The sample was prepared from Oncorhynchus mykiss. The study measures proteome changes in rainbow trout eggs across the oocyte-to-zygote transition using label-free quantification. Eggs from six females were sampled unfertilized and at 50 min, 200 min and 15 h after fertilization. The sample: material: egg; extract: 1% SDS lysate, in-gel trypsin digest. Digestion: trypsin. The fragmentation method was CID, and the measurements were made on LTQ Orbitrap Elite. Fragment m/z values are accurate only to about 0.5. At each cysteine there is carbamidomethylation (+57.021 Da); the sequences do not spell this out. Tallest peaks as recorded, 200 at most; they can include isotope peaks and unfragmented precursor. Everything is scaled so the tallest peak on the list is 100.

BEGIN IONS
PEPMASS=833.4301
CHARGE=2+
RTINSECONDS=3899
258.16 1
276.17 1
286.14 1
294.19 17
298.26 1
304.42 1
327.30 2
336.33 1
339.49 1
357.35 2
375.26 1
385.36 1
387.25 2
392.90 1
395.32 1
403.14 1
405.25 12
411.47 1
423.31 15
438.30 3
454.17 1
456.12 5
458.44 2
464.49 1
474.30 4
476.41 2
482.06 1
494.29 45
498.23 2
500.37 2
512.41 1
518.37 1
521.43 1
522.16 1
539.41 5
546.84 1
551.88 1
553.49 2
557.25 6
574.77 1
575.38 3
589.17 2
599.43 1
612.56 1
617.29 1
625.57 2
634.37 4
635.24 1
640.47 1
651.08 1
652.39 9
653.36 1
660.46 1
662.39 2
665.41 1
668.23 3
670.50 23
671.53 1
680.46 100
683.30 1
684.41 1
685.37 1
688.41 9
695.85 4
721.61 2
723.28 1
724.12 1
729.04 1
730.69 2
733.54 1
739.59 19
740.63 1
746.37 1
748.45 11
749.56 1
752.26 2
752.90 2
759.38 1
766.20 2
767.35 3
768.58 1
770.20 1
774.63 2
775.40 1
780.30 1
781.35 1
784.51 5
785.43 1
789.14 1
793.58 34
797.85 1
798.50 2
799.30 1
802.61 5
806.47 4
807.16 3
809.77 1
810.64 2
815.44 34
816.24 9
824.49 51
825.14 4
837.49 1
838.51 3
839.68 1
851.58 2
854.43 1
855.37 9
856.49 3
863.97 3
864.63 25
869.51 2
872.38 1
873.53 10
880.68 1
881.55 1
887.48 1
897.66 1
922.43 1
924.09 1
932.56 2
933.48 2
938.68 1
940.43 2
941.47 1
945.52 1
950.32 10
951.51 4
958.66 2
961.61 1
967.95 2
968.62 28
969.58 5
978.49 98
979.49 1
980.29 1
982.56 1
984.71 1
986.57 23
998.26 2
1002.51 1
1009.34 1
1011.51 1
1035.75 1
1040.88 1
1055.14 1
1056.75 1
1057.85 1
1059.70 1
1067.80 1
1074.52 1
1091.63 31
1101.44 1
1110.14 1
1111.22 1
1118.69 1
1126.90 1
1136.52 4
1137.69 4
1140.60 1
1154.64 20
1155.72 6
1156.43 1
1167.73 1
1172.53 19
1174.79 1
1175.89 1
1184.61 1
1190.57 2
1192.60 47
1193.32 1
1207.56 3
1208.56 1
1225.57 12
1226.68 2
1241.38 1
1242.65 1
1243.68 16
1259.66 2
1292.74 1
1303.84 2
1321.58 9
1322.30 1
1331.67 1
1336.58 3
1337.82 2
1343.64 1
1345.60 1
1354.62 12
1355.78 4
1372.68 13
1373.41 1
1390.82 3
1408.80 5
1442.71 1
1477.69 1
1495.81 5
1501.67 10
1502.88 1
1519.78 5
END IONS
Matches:
1) VASSETINAIWAEFK [99%]
Modifications: none; Molecular formula: C76H116N18O24; Theoretical neutral mass: 1664.8410 Da; Explained intensity: 73%; Measured neutral mass: 1664.846 Da; Order not shown by the fragments: V1-A2
Fragment matches:
y2: 294.19
y3-H2O: 405.25
y3: 423.31
b5-H2O: 456.12
b5: 474.30
y4: 494.29
b6-H2O: 557.25
b6: 575.38
y11-H2O²⁺: 652.39
b7-H2O: 670.50
b7-H2O+i: 671.53
y5: 680.46
b7: 688.41
y13-H2O²⁺: 739.59
y13²⁺: 748.45
b8-H2O: 784.51
y6: 793.58
prec-H2O²⁺: 824.49
b9-H2O: 855.37
y7: 864.63
b9: 873.53
a10: 958.66
b10-H2O: 968.62
y8: 978.49
y8+i: 979.49
b10: 986.57
y9: 1091.63
b11-H2O: 1154.64
b11: 1172.53
y10: 1192.60
b12-H2O: 1225.57
b12: 1243.68
y11: 1321.58
b13-H2O: 1354.62
b13: 1372.68
y12-H2O: 1390.82
y12: 1408.80
y13: 1495.81
b14-H2O: 1501.67
b14: 1519.78